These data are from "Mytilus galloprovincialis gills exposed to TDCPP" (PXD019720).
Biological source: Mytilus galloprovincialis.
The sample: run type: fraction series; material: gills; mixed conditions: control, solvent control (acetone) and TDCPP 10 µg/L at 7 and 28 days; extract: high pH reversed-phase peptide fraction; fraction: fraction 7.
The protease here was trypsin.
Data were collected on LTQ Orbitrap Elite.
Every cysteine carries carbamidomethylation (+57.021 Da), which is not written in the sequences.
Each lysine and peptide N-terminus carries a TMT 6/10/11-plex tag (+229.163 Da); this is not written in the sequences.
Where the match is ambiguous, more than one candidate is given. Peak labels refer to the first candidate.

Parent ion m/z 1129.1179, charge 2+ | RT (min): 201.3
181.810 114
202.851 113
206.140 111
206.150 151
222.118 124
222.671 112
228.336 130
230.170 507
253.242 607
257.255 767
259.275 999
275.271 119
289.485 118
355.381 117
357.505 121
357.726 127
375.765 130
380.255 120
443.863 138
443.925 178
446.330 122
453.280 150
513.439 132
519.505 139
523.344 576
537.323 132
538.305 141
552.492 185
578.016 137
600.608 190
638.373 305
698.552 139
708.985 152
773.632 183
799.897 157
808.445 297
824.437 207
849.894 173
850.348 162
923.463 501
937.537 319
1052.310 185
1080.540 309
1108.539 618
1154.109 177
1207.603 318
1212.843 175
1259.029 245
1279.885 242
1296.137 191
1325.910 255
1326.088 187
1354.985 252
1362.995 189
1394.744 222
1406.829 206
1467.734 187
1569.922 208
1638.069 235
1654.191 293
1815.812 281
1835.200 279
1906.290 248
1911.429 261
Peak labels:
m/z 523.344: y2 +FK
m/z 638.373: y3 +D
m/z 824.437: y4 +W
m/z 937.537: y5 +I
m/z 808.445: b6
m/z 923.463: b7 +D
m/z 1108.539: b9 +GQ
m/z 1207.603: b10 +V
m/z 537.323: a3
m/z 230.170: intact tag
Proposed peptide: FSTSGVDGQVIIWDFK
Conf.: 99%
PTMs: only the fixed ones | Calculated mass: 2256.2196 Da | Precursor error: +0.7 ppm | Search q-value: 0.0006 | Protein match: Actin related protein 2/3 complex, subunit 1A/1B (MGAL_10B050807, A0A8B6CYR1) | Residues: 44-59 | Observed mass: 2256.221 Da | Order taken from the database: F1-V6, G8-Q9, F15-K16